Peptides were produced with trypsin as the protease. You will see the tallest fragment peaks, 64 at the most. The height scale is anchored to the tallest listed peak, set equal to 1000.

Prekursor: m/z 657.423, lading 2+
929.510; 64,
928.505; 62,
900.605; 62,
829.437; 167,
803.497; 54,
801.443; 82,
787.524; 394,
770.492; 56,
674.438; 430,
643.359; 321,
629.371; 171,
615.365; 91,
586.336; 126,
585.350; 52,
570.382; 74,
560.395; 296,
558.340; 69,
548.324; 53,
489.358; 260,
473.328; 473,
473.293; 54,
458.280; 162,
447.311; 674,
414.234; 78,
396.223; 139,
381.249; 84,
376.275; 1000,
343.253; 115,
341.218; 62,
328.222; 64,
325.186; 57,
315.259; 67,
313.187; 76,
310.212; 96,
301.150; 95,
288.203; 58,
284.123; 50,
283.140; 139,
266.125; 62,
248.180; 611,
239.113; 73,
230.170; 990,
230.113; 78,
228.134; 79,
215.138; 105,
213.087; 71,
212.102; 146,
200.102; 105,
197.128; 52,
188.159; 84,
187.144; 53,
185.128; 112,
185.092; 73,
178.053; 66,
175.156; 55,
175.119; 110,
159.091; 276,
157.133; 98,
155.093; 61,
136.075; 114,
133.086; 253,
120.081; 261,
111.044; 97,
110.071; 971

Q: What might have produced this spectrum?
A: IAQTLLNLAK[+229.1629] - secure, 99%

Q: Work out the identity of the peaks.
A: 157.13 a2, 185.13 b2, 230.17 tag ion, 283.14 int AQT-H2O, 301.15 int AQT, 310.21 int TLL-H2O, 313.19 b3, 328.22 int TLL, 341.22 int LLN, 376.28 y1, 396.22 b4-H2O, 414.23 b4, 447.31 y2, 560.40 y3, 674.44 y4, 770.49 y5-NH3, 787.52 y5, 900.61 y6

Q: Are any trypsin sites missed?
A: No missed sites.

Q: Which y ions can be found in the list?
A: y1, y2, y3, y4, y5 and y6.

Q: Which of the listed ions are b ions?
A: b2, b3 and b4.